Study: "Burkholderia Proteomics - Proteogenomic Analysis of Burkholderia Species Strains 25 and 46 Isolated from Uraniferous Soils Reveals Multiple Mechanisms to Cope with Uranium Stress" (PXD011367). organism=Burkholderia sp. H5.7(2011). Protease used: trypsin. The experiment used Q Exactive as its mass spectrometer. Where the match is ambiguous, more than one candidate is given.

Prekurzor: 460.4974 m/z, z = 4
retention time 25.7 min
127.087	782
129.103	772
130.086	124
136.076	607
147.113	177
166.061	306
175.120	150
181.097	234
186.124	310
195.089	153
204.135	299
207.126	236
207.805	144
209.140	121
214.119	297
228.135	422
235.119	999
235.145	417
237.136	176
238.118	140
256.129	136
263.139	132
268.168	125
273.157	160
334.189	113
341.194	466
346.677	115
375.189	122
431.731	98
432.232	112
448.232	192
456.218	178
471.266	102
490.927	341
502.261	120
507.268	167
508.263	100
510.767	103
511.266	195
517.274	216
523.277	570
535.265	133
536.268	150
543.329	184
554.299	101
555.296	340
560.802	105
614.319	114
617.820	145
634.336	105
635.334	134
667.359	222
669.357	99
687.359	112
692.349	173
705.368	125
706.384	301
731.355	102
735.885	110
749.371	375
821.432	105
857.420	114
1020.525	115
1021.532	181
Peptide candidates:
1. TK(+43.01)PHVNVGTIGHVDHGK, probability 70%
2. (+43.01)-TKPHVNVGTIGHVDHGK, probability 15%
Interpreted peaks, assuming the first: 129.103 (y1-H2O); 130.086 (y1-NH3); 147.113 (y1); 186.124 (y2-H2O); 204.135 (y2); 256.129 (b2-NH3); 273.157 (b2); 334.189 (int PHV); 341.194 (y3); 346.677 (y6(2+)); 375.189 (y7(2+)); 431.731 (y8(2+)); 448.232 (int PHVN); 456.218 (y4); 507.268 (b4); 510.767 (y10(2+)); 634.336 (b12-NH3(2+)); 692.349 (y6); 731.355 (y7-H2O); 749.371 (y7); 1020.525 (y10)